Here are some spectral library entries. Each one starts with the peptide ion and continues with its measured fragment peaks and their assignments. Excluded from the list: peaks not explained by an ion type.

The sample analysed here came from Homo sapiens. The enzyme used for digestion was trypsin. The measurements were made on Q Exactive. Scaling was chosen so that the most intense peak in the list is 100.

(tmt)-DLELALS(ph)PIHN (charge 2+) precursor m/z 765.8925
110.071 100 imm H
230.170 68 cleaved tag
252.108 15 y2-H2O
253.092 9 y2-NH3
270.119 33 y2
345.196 21 b1
458.280 16 b2
587.322 63 b3
700.406 57 b4
771.443 55 b5
884.524 7 b6
953.551 15 b7-H3PO4
1050.600 8 b8-H3PO4
Reliability: high, 99%